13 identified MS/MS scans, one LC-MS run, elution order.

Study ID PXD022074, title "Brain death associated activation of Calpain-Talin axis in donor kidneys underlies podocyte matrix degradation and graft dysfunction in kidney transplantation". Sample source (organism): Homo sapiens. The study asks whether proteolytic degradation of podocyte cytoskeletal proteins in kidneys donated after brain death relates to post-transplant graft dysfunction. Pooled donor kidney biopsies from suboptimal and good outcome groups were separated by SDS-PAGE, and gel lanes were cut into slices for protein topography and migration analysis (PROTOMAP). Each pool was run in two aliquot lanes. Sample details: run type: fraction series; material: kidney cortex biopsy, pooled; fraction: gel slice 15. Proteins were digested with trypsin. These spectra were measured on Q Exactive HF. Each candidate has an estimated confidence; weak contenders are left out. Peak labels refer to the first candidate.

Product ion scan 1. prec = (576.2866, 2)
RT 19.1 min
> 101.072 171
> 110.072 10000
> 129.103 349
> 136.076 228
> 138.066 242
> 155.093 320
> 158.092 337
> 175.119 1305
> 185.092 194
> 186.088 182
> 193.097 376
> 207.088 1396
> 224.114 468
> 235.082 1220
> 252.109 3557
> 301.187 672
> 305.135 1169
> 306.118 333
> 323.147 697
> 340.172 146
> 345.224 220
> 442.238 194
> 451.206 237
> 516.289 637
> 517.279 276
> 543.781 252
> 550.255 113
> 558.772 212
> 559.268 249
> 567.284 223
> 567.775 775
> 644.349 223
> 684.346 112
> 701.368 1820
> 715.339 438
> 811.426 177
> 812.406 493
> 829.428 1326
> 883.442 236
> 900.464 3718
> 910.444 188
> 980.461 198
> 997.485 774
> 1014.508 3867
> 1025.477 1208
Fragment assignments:
| m/z | ion |
|---|---|
| 101.072 | immonium Q |
| 110.072 | immonium H |
| 158.092 | y1-NH3 |
| 175.119 | y1 |
| 186.088 | int(NA) |
| 224.114 | a2 |
| 235.082 | b2-NH3 |
| 252.109 | b2 |
| 305.135 | b3-H2O |
| 306.118 | b3-NH3 |
| 323.147 | b3 |
| 345.224 | y3 |
| 442.238 | y4-NH3 |
| 451.206 | b4 |
| 516.289 | y5 |
| 567.284 | precursor-H2O 2+ |
| 567.775 | precursor-NH3 2+ |
| 644.349 | y6 |
| 684.346 | y7-NH3 |
| 701.368 | y7 |
| 812.406 | y8-NH3 |
| 829.428 | y8 |
| 883.442 | y9-NH3 |
| 900.464 | y9 |
| 997.485 | y10-NH3 |
| 1014.508 | y10 |
Suggested sequence: HNAQGQGNGLR
ID confidence: secure
Modified residues: none; Elemental formula: C45H74N20O16; Error: -0.5 ppm; Explained intensity: 83%; Protein match: Protein phosphatase 1A (PPM1A, P35813)

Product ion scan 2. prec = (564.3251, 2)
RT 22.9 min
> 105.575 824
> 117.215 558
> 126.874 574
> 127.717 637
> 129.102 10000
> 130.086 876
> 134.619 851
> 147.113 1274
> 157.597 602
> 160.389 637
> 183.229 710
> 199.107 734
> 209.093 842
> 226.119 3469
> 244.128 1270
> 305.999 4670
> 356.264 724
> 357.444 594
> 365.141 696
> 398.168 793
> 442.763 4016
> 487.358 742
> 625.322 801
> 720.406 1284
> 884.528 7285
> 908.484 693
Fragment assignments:
| m/z | ion |
|---|---|
| 129.102 | y1-H2O |
| 130.086 | y1-NH3 |
| 147.113 | y1 |
| 226.119 | b2-H2O |
| 244.128 | b2 |
| 398.168 | int(PGNE) |
| 442.763 | y8 2+ |
| 487.358 | y4 |
| 884.528 | y8 |
Suggested sequence: KDPGNEVKLK
ID confidence: probable
Modified residues: none; Elemental formula: C49H86N14O16; Error: +0.9 ppm; Explained intensity: 64%; Protein match: Enoyl-CoA delta isomerase 2 (ECI2, O75521)

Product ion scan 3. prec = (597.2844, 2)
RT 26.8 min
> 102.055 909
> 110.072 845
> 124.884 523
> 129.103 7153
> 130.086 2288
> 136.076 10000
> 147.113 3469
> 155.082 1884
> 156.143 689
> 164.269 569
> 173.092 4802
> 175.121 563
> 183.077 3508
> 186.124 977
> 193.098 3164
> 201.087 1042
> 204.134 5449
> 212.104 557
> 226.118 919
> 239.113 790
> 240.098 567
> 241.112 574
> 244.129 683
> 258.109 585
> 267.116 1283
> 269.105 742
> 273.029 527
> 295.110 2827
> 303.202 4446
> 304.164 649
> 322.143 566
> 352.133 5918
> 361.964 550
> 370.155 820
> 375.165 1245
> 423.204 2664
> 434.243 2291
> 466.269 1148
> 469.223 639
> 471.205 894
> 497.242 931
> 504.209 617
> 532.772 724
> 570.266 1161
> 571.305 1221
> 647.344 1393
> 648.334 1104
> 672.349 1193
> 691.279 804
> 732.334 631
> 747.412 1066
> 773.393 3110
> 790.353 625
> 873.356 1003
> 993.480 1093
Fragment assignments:
| m/z | ion |
|---|---|
| 102.055 | a1 |
| 110.072 | immonium H |
| 129.103 | y1-H2O |
| 130.086 | y1-NH3 |
| 136.076 | immonium Y |
| 147.113 | y1 |
| 173.092 | a2 |
| 183.077 | b2-H2O |
| 186.124 | y2-H2O |
| 201.087 | b2 |
| 204.134 | y2 |
| 239.113 | int(TH) |
| 240.098 | b3-H2O |
| 241.112 | int(HM-CO) |
| 258.109 | b3 |
| 269.105 | int(HM) |
| 303.202 | y3 |
| 370.155 | int(THM) |
| 434.243 | y4 |
| 469.223 | int(THMV) |
| 471.205 | int(TTHM) |
| 497.242 | y9 2+ |
| 504.209 | b5-H2O |
| 571.305 | y5 |
| 672.349 | y6 |
| 773.393 | y7 |
| 873.356 | b8-H2O |
| 993.480 | y9 |
Suggested sequence: EAGYTTHMVGK
ID confidence: secure
Modified residues: none; Elemental formula: C51H80N14O17S; Error: -0.3 ppm; Explained intensity: 64%; Protein match: Arylsulfatase B (ARSB, P15848)

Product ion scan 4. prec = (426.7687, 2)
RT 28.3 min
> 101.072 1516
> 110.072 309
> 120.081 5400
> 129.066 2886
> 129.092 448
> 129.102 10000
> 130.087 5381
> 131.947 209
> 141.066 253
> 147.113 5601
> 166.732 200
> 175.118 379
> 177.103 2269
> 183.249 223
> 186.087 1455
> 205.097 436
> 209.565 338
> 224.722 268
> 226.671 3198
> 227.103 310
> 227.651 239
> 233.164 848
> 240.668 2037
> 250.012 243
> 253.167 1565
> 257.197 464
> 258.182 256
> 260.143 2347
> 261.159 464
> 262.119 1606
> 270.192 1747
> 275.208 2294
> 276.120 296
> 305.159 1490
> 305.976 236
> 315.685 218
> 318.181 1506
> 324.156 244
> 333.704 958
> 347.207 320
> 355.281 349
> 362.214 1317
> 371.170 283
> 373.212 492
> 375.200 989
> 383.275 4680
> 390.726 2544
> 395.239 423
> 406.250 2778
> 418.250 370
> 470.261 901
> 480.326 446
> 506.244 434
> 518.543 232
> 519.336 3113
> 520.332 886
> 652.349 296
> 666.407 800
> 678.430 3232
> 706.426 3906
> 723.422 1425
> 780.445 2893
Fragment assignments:
| m/z | ion |
|---|---|
| 129.102 | y1-H2O |
| 130.087 | y1-NH3 |
| 147.113 | y1 |
| 240.668 | b4 2+ |
| 253.167 | b2-NH3 |
| 270.192 | b2 |
| 324.156 | int(PPE) |
| 355.281 | a3 |
| 373.212 | y3 |
| 383.275 | b3 |
| 418.250 | precursor-NH3 2+ |
| 470.261 | y4 |
| 480.326 | b4 |
| 678.430 | a6 |
| 706.426 | b6 |
Suggested sequence: LRLPPEK
ID confidence: probable
Modified residues: none; Elemental formula: C39H69N11O10; Error: -0.0 ppm; Explained intensity: 44%; Protein match: 3-ketoacyl-CoA thiolase, peroxisomal (ACAA1, P09110)
Probably co-isolated: AGGFLMKK [z=2] - b2 129.066, b3 186.087, y2 275.208, y3 406.250, y4 519.336, y6 723.422, y7 780.445

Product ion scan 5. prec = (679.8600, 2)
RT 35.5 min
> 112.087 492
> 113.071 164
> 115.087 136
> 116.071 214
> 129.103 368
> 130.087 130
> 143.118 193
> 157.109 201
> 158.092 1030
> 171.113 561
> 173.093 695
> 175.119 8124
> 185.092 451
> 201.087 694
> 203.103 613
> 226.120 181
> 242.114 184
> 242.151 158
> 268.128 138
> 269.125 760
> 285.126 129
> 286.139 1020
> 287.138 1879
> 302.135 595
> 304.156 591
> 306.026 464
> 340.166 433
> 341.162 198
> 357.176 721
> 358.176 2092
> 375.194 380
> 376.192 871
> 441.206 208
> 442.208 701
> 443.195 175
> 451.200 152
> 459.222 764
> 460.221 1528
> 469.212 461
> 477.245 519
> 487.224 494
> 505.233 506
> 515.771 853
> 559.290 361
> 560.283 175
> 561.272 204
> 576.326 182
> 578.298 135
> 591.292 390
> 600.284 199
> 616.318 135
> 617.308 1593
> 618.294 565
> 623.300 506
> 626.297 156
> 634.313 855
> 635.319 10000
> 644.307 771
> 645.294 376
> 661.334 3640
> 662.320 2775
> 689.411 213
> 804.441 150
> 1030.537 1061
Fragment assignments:
| m/z | ion |
|---|---|
| 112.087 | immonium R-NH3 |
| 143.118 | a2 |
| 157.109 | y1-H2O |
| 158.092 | y1-NH3 |
| 171.113 | b2 |
| 175.119 | y1 |
| 242.151 | b3 |
| 515.771 | y8 2+ |
| 559.290 | y9 2+ |
| 576.326 | y4 |
| 689.411 | y5 |
| 804.441 | y6 |
| 1030.537 | y8 |
Suggested sequence: VAASPEDIKLC[+57.0215]R
ID confidence: secure
Modified residues: carbamidomethylation on C11; Elemental formula: C57H99N17O19S; Error: +2.3 ppm; Explained intensity: 24%; Protein match: Small ribosomal subunit protein mS27 (MRPS27, Q92552)

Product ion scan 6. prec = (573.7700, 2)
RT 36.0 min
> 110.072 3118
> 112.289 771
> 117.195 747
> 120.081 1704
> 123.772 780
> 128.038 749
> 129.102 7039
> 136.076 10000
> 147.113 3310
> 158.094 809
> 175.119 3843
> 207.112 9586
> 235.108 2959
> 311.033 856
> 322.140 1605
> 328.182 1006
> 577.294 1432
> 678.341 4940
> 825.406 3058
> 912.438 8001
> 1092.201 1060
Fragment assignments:
| m/z | ion |
|---|---|
| 120.081 | immonium F |
| 129.102 | y1-H2O |
| 147.113 | y1 |
| 207.112 | a2 |
| 235.108 | b2 |
| 322.140 | b3 |
| 678.341 | y6 |
| 825.406 | y7 |
| 912.438 | y8 |
Suggested sequence: SFSFTAETEK
ID confidence: probable
Modified residues: none; Elemental formula: C51H75N11O19; Error: +1.2 ppm; Explained intensity: 63%; Protein match: Arf-GAP with Rho-GAP domain, ANK repeat and PH domain-containing protein 2 (ARAP2, Q8WZ64)

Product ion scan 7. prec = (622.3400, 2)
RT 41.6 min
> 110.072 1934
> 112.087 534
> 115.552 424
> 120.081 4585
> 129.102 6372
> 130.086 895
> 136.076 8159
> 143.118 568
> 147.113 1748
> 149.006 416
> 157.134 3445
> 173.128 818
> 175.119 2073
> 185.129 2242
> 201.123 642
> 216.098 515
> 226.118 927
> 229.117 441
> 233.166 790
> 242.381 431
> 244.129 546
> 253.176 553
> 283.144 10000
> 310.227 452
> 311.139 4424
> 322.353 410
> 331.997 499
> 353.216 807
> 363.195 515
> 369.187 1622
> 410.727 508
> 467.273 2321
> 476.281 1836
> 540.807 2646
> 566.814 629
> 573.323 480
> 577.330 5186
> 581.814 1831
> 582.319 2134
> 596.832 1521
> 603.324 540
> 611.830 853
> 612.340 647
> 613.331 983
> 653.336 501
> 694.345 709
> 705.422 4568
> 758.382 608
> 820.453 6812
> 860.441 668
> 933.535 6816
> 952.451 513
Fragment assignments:
| m/z | ion |
|---|---|
| 112.087 | immonium R-NH3 |
| 120.081 | immonium F |
| 136.076 | immonium Y |
| 175.119 | y1 |
| 201.123 | int(LD-CO) |
| 229.117 | int(LD) |
| 244.129 | int(DK) |
| 283.144 | a2 |
| 311.139 | b2 |
| 353.216 | y6 2+ |
| 363.195 | y3 |
| 410.727 | y7 2+ |
| 467.273 | y8 2+ |
| 476.281 | y4 |
| 540.807 | y9 2+ |
| 577.330 | y5 |
| 613.331 | precursor-H2O 2+ |
| 705.422 | y6 |
| 820.453 | y7 |
| 933.535 | y8 |
Suggested sequence: YFLDKTLTSR
ID confidence: secure
Modified residues: none; Elemental formula: C57H90N14O17; Error: +3.7 ppm; Explained intensity: 64%; Protein match: Branched-chain alpha-ketoacid dehydrogenase kinase (BCKDK, O14874)

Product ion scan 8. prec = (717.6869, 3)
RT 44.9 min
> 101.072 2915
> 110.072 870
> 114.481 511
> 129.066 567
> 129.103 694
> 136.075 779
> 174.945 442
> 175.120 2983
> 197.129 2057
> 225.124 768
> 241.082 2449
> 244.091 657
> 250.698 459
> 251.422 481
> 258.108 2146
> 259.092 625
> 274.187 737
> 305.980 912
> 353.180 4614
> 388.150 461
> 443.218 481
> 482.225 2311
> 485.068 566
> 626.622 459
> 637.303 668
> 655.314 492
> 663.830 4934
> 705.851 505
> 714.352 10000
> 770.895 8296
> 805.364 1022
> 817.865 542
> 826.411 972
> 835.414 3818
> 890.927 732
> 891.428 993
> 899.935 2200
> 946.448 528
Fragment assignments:
| m/z | ion |
|---|---|
| 101.072 | immonium Q |
| 110.072 | immonium H |
| 175.120 | y1 |
| 197.129 | a2 |
| 225.124 | b2 |
| 241.082 | int(EE-H2O) |
| 258.108 | int(QE) |
| 259.092 | int(EE) |
| 353.180 | b3 |
| 482.225 | b4 |
| 655.314 | y12-NH3 2+ |
| 663.830 | y12 2+ |
| 705.851 | y13-NH3 2+ |
| 714.352 | y13 2+ |
| 770.895 | y14 2+ |
| 826.411 | y15-H2O 2+ |
| 835.414 | y15 2+ |
| 890.927 | y16-H2O 2+ |
| 891.428 | y16-NH3 2+ |
| 899.935 | y16 2+ |
Suggested sequence: [-17.0265]-QIQEEITGNTEALSGRHER
ID confidence: probable
Modified residues: cyclisation to pyroglutamate on the N-terminus; Elemental formula: C88H143N29O34; Error: +1.7 ppm; Explained intensity: 83%; Protein match: Alpha-parvin (PARVA, Q9NVD7)

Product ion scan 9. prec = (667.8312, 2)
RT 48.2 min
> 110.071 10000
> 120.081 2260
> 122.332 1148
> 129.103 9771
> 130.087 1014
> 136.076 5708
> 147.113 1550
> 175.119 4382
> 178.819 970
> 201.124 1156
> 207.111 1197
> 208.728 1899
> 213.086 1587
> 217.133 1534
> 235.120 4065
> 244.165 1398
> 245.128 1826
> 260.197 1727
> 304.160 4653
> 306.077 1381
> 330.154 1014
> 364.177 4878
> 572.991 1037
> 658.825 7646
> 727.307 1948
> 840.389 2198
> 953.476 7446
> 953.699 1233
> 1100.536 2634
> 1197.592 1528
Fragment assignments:
| m/z | ion |
|---|---|
| 110.071 | immonium H |
| 120.081 | immonium F |
| 136.076 | immonium Y |
| 175.119 | y1 |
| 217.133 | int(PF-CO) |
| 235.120 | b2 |
| 245.128 | int(PF) |
| 304.160 | y2 |
| 364.177 | b3-H2O |
| 658.825 | precursor-H2O 2+ |
| 727.307 | y5 |
| 840.389 | y6 |
| 953.476 | y7 |
| 1100.536 | y8 |
| 1197.592 | y9 |
Suggested sequence: HPFILMYEER
ID confidence: secure
Modified residues: none; Elemental formula: C62H91N15O16S; Error: -0.8 ppm; Explained intensity: 69%; Protein match: Dual specificity mitogen-activated protein kinase kinase 4 (MAP2K4, P45985)

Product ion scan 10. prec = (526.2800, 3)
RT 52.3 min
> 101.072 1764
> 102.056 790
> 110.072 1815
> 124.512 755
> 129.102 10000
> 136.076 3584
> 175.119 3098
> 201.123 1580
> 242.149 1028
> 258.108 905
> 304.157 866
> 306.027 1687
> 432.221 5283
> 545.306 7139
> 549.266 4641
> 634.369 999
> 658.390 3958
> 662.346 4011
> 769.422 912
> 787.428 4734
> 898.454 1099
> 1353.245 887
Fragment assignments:
| m/z | ion |
|---|---|
| 101.072 | immonium Q |
| 102.056 | immonium E |
| 136.076 | immonium Y |
| 175.119 | y1 |
| 242.149 | int(LQ) |
| 258.108 | int(QE) |
| 304.157 | y2 |
| 432.221 | y3 |
| 545.306 | y4 |
| 549.266 | b5 |
| 658.390 | y5 |
| 662.346 | b6 |
| 769.422 | y6-H2O |
| 787.428 | y6 |
| 898.454 | y7-NH3 |
Suggested sequence: KYADALQEIIQER
ID confidence: probable
Modified residues: none; Elemental formula: C69H113N19O23; Error: -4.8 ppm; Explained intensity: 71%; Protein match: Sulfide:quinone oxidoreductase, mitochondrial (SQOR, Q9Y6N5)

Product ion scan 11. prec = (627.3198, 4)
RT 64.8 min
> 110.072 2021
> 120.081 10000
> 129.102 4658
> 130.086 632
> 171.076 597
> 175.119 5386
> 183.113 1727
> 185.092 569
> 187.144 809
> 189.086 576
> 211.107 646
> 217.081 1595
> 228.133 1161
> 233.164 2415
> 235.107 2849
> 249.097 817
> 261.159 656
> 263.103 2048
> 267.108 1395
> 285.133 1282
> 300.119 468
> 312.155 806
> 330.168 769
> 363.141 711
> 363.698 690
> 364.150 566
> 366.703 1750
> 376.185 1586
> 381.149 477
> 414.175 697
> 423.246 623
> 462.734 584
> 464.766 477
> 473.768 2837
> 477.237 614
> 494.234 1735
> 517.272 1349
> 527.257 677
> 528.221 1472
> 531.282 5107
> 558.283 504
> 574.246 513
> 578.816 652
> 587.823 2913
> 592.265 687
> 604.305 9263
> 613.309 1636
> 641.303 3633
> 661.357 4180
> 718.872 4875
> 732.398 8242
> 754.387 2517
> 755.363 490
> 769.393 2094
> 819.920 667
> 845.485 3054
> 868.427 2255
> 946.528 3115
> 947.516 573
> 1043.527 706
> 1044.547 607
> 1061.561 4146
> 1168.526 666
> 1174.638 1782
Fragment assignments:
| m/z | ion |
|---|---|
| 110.072 | immonium H |
| 120.081 | immonium F |
| 175.119 | y1 |
| 189.086 | int(TD-CO) |
| 211.107 | b2-NH3 |
| 217.081 | int(TD) |
| 228.133 | b2 |
| 233.164 | int(FL-CO) |
| 235.107 | int(DF-CO) |
| 249.097 | int(EH-H2O) |
| 261.159 | int(FL) |
| 263.103 | int(DF) |
| 267.108 | int(EH) |
| 285.133 | int(HF) |
| 312.155 | int(LDT-H2O) |
| 330.168 | int(LDT) |
| 363.141 | int(NEH-H2O) |
| 364.150 | int(TDF) |
| 366.703 | y6 2+ |
| 376.185 | int(DFL) |
| 381.149 | int(NEH) |
| 414.175 | int(EHF) |
| 423.246 | y7 2+ |
| 464.766 | y8-H2O 2+ |
| 473.768 | y8 2+ |
| 477.237 | int(TDFL) |
| 494.234 | b4 |
| 517.272 | y4 |
| 527.257 | b9-NH3 2+ |
| 528.221 | int(NEHF) |
| 531.282 | y9 2+ |
| 578.816 | y10-H2O 2+ |
| 587.823 | y10 2+ |
| 604.305 | y5 |
| 613.309 | a5 |
| 641.303 | b5 |
| 661.357 | y11 2+ |
| 718.872 | y12 2+ |
| 732.398 | y6 |
| 754.387 | b6 |
| 769.393 | y13 2+ |
| 819.920 | y14 2+ |
| 845.485 | y7 |
| 868.427 | b7 |
| 946.528 | y8 |
| 1061.561 | y9 |
| 1168.526 | b10-NH3 |
| 1174.638 | y10 |
Suggested sequence: LNEHFLNTTDFLDTIKSNLDR
ID confidence: secure
Modified residues: none; Elemental formula: C110H172N30O37; Error: +0.1 ppm; Explained intensity: 88%; Protein match: Isocitrate dehydrogenase [NADP], mitochondrial (IDH2, P48735)

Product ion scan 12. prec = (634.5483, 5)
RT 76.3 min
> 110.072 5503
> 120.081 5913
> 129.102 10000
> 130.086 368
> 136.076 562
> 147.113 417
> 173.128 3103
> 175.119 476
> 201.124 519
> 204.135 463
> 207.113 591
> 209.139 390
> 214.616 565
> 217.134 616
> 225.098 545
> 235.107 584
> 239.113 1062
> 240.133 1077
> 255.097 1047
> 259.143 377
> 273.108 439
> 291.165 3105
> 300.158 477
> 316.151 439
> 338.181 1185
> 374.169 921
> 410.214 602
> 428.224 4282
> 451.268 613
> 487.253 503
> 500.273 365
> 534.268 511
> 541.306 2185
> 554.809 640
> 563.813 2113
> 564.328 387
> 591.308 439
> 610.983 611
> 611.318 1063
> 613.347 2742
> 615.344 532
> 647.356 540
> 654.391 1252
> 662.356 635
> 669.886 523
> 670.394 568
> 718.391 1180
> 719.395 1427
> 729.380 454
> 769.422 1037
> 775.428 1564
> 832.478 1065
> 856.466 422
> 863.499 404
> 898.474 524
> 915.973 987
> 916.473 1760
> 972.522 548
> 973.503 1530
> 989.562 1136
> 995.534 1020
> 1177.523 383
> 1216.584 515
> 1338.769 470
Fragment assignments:
| m/z | ion |
|---|---|
| 110.072 | immonium H |
| 120.081 | immonium F |
| 129.102 | y1-H2O |
| 130.086 | y1-NH3 |
| 147.113 | y1 |
| 173.128 | int(SL-CO) |
| 201.124 | int(SL) |
| 204.135 | y2 |
| 207.113 | int(FS-CO) |
| 214.616 | y4 2+ |
| 225.098 | int(HS) |
| 235.107 | int(FS) |
| 239.113 | int(TH) |
| 259.143 | b2-NH3 |
| 291.165 | y3 |
| 316.151 | int(SLD) |
| 338.181 | int(THV) |
| 374.169 | int(PFE) |
| 410.214 | y4-H2O |
| 428.224 | y4 |
| 487.253 | y9 2+ |
| 541.306 | y5 |
| 554.809 | b10-H2O 2+ |
| 563.813 | b10 2+ |
| 591.308 | b5 |
| 610.983 | y16 3+ |
| 611.318 | y16 3+ M+1 |
| 613.347 | b11 2+ |
| 615.344 | int(PFEKI) |
| 654.391 | y6 |
| 662.356 | b6 |
| 669.886 | b12 2+ |
| 670.394 | b12 2+ M+1 |
| 729.380 | y13 2+ |
| 769.422 | y7 |
| 775.428 | b7 |
| 856.466 | b15 2+ |
| 898.474 | y24 3+ |
| 915.973 | y16 2+ |
| 916.473 | y8 |
| 972.522 | y17 2+ |
| 973.503 | y9 |
| 989.562 | b9 |
| 1216.584 | y11 |
| 1338.769 | b12 |
Suggested sequence: KFSLDALITHVLPFEKINEGFDLLHSGK
ID confidence: secure
Modified residues: none; Elemental formula: C148H230N36O41; Error: +1.0 ppm; Explained intensity: 83%

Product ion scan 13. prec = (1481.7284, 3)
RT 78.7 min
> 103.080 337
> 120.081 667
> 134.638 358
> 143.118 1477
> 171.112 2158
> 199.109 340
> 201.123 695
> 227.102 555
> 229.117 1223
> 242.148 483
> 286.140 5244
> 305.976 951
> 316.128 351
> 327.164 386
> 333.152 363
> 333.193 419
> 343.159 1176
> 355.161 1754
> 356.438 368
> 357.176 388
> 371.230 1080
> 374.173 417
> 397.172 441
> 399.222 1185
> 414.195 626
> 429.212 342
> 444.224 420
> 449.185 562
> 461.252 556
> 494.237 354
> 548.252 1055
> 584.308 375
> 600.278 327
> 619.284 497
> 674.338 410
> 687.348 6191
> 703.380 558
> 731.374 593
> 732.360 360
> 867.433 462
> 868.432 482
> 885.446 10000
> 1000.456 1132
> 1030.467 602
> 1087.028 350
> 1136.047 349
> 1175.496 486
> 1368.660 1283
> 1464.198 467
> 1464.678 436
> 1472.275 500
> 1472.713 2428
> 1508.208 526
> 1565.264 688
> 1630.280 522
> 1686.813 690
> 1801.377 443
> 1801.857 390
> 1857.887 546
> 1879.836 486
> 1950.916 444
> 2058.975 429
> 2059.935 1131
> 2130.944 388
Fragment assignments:
| m/z | ion |
|---|---|
| 120.081 | immonium F |
| 143.118 | a2 |
| 171.112 | b2 |
| 199.109 | int(PT) |
| 201.123 | int(SI) |
| 227.102 | int(PE) |
| 229.117 | int(LD) |
| 242.148 | int(LQ) |
| 286.140 | b3 |
| 333.193 | y2 |
| 355.161 | int(PEQ) |
| 357.176 | int(DLQ) |
| 371.230 | a4 |
| 374.173 | int(PEF) |
| 399.222 | b4 |
| 444.224 | y3-NH3 |
| 461.252 | y3 |
| 584.308 | b6 |
| 687.348 | y5 |
| 703.380 | a7 |
| 731.374 | b7 |
| 867.433 | y7-H2O |
| 868.432 | y7-NH3 |
| 885.446 | y7 |
| 1000.456 | y8 |
| 1136.047 | y20 2+ |
| 1368.660 | y12 |
| 1472.713 | b27-NH3 2+ |
| 2058.975 | y18 |
Suggested sequence: GLDLQGFLNDLENAPEFSIVVLHAC[+57.0215]AHNPTGIDPTPEQWK
ID confidence: probable
Modified residues: carbamidomethylation on C25; Elemental formula: C199H300N52O62S; Error: -0.2 ppm; Explained intensity: 70%; Protein match: Aspartate aminotransferase, cytoplasmic (GOT1, P17174)